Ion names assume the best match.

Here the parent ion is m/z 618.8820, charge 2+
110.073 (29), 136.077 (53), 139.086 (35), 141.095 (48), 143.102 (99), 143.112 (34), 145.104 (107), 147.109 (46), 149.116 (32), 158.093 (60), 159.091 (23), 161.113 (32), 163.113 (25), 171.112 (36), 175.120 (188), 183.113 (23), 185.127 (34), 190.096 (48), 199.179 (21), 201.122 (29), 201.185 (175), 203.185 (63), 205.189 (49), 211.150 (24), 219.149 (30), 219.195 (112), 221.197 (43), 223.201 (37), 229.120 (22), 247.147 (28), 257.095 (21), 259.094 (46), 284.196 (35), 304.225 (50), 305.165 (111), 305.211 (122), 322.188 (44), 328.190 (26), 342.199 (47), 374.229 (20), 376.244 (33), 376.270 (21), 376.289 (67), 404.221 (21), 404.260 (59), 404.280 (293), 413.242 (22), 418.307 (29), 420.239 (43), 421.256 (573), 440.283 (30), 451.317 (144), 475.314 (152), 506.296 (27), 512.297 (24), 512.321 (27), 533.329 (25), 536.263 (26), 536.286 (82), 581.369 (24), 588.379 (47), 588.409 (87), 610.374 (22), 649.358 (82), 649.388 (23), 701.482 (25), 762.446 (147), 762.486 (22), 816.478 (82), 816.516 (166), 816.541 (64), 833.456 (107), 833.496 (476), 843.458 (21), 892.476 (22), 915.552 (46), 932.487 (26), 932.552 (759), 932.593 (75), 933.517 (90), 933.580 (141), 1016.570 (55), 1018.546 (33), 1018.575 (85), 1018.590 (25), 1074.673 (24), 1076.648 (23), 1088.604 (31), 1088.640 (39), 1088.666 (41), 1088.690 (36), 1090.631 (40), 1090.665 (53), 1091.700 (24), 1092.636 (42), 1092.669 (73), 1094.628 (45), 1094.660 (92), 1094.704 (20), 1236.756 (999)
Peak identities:
y1 +R 175.120
y2 +F 322.188
y3 +V 421.256
y4 +D 536.286
y5 +L 649.358
y6 +L 762.446
y7 +A 833.496
b1 +[iTRAQ8plex]-V 404.280
b2 +A 475.314
b3 +L 588.409
b4 +L 701.482
b5 +D 816.516
y1-17 158.093
y2-17 305.165
y7-17 816.478
a1 376.289
prec-17(2+) 610.374
prec 1236.756
int(ALLD) 413.242
tag ion 305.211
Ranked matches: {"[iTRAQ8plex]-VALLDVFR": "secure, 99%"}
PTMs: an iTRAQ 8-plex tag on the N-terminus
Error: -4.1 ppm
Intensity explained: 47%
Species: Felis catus
Order taken from the database: none

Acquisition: This sample is of Felis catus origin. Sample conditions: time: 7 days post-infection. Digestion of the proteins employed trypsin. What were the spectra measured on? TripleTOF 5600.